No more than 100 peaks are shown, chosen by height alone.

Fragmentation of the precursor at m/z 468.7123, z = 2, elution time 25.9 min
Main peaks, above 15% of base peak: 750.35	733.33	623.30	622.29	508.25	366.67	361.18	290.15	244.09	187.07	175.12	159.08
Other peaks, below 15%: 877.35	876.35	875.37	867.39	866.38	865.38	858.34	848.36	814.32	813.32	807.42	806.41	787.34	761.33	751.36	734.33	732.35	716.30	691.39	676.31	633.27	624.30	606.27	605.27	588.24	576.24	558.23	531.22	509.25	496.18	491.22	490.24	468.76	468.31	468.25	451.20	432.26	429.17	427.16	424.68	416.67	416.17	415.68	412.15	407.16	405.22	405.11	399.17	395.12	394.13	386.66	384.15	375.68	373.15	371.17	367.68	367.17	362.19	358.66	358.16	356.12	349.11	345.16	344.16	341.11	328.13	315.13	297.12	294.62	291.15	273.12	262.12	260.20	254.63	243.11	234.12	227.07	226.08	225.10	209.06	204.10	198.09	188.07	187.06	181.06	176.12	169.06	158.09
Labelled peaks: y1 at 175.12, y2 at 290.15, y3 at 361.18, y4 at 508.25, y4^2+ at 254.63, y5 at 622.29, y6 at 750.35, y6^2+ at 375.68, y7 at 865.38, b2 at 187.07, b3 at 315.13, b4 at 429.17, b5 at 576.24, y1-NH3 at 158.09, y2-NH3 at 273.12, y3-NH3 at 344.16, y4-H2O at 490.24, y4-NH3 at 491.22, y5-NH3 at 605.27, y6-H2O at 732.35, y6-NH3 at 733.33, y6-H2O^2+ at 366.67, y7-NH3 at 848.36, y7-NH3^2+ at 424.68, b2-H2O at 169.06, b3-H2O at 297.12, b4-NH3 at 412.15, b5-H2O at 558.23, a2 at 159.08, int NF-CO at 234.12, int QN at 243.11, int DQ at 244.09, int NF at 262.12, y1 iso1 at 176.12, b2 iso1 at 188.07, y2 iso1 at 291.15, y3 iso1 at 362.19, y6-H2O^2+ iso1 at 367.17, y6-H2O^2+ iso2 at 367.68, y4 iso1 at 509.25, y5-NH3 iso1 at 606.27, y5 iso1 at 623.30, y5 iso2 at 624.30, y6-NH3 iso1 at 734.33, y6 iso1 at 751.36, y7 iso1 at 866.38, y7 iso2 at 867.39
Plausible peptides: {"ADQNFADR": "secure, 99%"}
Chemical formula: C38H57N13O15 | Monoisotopic mass: 935.4097 Da | Error: +0.4 ppm | Matched intensity: 78% | Source protein: Superoxide dismutase [Fe] (sodB, O67470) | Precursor neutral mass: 935.410 Da | Residues the ladder does not order: none

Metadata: The sample analysed here came from Aquifex aeolicus. Recorded for this sample: strain: VF5; material: cells; medium: SME mineral medium with thiosulfate under H2/CO2; time: late exponential phase; extract: total protein extract (5% SDS), S-Trap digestion. Peptides were generated by digestion with trypsin. Note that the data were acquired on Q Exactive with HCD fragmentation.